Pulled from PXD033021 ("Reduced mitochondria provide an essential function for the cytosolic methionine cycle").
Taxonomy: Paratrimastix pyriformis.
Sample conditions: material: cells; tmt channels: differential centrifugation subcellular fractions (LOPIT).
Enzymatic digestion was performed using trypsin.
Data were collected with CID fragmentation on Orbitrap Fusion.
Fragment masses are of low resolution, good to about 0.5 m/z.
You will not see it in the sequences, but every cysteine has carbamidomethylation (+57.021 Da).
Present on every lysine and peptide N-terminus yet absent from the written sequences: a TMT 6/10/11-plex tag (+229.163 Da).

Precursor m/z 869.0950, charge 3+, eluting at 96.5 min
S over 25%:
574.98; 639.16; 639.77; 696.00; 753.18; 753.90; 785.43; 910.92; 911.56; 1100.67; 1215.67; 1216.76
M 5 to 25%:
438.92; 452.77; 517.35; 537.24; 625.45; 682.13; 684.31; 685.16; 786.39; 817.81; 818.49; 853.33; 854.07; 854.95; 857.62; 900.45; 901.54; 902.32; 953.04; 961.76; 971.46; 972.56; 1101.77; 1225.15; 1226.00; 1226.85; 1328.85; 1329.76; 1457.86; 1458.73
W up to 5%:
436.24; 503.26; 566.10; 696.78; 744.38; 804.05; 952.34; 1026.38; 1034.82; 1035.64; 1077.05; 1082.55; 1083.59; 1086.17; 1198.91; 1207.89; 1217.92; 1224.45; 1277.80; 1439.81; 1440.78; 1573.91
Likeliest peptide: KSTEEDEIDEADTFTFNR
Confidence: high
Could also be: none
Chemical formula: C106[13C]8H175N25[15N]2O42; Mass error: +1.3 ppm; Share of listed intensity explained: 56%; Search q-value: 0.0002; From protein: Cullin 1 (PAPYR_2292, A0ABQ8UQZ9); Residues: 672-689; Residues the ladder does not order: K1-E4, F16-R18
What each peak is: 436.24 = y3, 537.24 = y4, 684.31 = y5, 785.43 = y6, 900.45 = y7, 971.46 = y8, 1100.67 = y9, 1215.67 = y10, 452.77 = b4²⁺, 517.35 = b5²⁺, 574.98 = b6²⁺, 1277.80 = b7, 639.77 = b7²⁺, 696.00 = b8²⁺, 753.18 = b9²⁺, 817.81 = b10²⁺, 853.33 = b11²⁺, 910.92 = b12²⁺, 961.76 = b13²⁺, 1082.55 = y9-H2O, 744.38 = b9-H2O²⁺, 786.39 = y6 M+1, 901.54 = y7 M+1, 972.56 = y8 M+1, 1083.59 = y9-H2O M+1, 1101.77 = y9 M+1